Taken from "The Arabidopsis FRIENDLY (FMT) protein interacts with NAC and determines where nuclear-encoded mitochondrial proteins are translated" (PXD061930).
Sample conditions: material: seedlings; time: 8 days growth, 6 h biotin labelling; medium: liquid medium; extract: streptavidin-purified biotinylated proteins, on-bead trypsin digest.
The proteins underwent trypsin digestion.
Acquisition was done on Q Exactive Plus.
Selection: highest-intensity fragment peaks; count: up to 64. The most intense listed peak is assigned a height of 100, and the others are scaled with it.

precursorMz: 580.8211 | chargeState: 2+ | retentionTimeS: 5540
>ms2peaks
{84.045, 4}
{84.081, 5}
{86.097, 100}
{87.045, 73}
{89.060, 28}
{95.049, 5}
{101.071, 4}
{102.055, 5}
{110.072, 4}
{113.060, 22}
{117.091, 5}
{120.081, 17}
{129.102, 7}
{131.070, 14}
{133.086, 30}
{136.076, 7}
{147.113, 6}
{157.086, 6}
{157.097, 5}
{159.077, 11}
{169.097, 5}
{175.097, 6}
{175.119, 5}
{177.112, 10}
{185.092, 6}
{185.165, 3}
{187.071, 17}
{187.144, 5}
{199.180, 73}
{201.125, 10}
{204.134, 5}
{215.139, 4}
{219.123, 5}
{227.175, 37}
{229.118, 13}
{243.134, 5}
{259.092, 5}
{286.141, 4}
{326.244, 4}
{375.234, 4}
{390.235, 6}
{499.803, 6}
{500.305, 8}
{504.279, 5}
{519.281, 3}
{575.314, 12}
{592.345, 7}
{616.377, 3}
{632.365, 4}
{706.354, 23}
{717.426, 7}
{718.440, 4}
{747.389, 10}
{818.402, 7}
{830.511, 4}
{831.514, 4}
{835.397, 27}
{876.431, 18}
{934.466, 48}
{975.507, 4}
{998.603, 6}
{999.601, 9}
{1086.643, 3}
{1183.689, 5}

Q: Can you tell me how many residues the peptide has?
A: The peptide has 10 residues.

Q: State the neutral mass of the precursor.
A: Take the m/z, subtract 1.00728, multiply what remains by 2, and you get 1159.628 Da.

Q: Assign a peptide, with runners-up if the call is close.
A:
1. LIVEMAEVTR: confident, 99%

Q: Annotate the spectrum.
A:
84.045: Imm-E-H2O
86.097: Imm-L/I
102.055: Imm-E
175.119: y1
199.180: a2
201.125: internal VT
227.175: b2
229.118: internal VE
326.244: b3
375.234: y3
504.279: y4
575.314: y5
706.354: y6
835.397: y7
934.466: y8

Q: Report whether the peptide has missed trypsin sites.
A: No, none.

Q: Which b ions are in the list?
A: b2 and b3.

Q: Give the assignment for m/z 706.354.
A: Peak m/z 706.354 -> y6: the last 6 residues (MAEVTR), charge 1+.

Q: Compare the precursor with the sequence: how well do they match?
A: Calculated m/z: 580.8208; error: +0.5 ppm.